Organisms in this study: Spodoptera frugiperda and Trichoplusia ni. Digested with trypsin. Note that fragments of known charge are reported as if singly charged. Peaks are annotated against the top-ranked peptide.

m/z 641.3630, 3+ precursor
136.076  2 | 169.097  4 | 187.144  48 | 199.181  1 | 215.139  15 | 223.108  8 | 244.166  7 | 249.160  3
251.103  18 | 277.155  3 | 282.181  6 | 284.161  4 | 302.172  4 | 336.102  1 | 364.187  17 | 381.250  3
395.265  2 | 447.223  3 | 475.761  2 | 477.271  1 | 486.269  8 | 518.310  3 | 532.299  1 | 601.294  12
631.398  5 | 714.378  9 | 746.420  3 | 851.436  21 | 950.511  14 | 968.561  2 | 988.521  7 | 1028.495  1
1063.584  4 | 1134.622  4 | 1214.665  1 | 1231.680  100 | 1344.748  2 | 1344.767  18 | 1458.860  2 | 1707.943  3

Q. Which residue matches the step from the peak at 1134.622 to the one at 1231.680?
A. The step is 97.058; proline (P) has residue mass 97.053 and matches it.

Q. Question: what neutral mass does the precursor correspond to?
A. It comes to 1921.067 Da, via (m/z − 1.00728) × 3.

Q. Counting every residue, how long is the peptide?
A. Its length is 17 residues.

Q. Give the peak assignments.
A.
244.166	y2
486.269	y4
601.294	y5
714.378	y6
851.436	y7
950.511	y8
475.761	y8^2
1063.584	y9
532.299	y9^2
1134.622	y10
1231.680	y11
1344.767	y12
1707.943	y15
215.139	b2
302.172	b3
1214.665	y11-NH3
284.161	b3-H2O
447.223	b4-H2O
187.144	a2
169.097	int PA
223.108	int SY-CO
249.160	int YI-CO
251.103	int SY
277.155	int YI
282.181	int LPA
364.187	int LSY
381.250	int PAIV
395.265	int ILPA
477.271	int LSYI
518.310	int PAIVH
136.076	immonium Y

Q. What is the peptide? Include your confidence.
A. TLSYILPAIVHIN(deam)NQPK
Match probability: 0.95